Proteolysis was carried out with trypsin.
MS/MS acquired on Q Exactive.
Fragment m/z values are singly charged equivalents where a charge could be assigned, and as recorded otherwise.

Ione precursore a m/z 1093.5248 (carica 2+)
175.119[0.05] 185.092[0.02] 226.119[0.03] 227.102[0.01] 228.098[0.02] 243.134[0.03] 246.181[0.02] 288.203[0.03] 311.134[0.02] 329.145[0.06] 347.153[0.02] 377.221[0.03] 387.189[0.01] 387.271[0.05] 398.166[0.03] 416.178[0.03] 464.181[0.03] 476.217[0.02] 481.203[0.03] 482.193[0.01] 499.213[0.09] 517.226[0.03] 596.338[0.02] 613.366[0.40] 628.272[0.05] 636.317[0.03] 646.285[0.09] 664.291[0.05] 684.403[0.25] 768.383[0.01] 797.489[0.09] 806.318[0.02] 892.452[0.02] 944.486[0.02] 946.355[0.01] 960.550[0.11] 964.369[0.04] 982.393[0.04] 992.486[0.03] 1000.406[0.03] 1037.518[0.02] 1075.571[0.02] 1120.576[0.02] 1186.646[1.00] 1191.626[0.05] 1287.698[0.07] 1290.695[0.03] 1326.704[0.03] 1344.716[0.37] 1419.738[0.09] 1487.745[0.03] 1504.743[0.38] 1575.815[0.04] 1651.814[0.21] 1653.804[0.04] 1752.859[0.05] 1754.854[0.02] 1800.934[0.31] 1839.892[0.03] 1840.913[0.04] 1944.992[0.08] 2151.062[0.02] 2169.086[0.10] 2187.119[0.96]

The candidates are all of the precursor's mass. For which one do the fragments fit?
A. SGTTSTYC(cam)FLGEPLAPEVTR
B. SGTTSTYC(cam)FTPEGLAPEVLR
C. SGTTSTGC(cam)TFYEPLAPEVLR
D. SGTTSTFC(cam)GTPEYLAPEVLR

Chosen: D (SGTTSTFC(cam)GTPEYLAPEVLR). b and y ions that find a matching peak: 5 for A, 10 for B, 12 for C and 16 for D.

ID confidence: 0.99
Peak labels:
y1 175.119
internal PE 227.102
b3-H2O 228.098
y2 288.203
b4-H2O 329.145
b4 347.153
y3 387.271
b5-H2O 416.178
b6-H2O 517.226
y5-NH3 596.338
y5 613.366
b7-H2O 664.291
y6 684.403
y7 797.489
y8 960.550
b10-H2O 982.393
b10 1000.406
y10 1186.646
y11 1287.698
y12-H2O 1326.704
y12 1344.716
y13 1504.743
y14 1651.814
y15 1752.859
y16 1839.892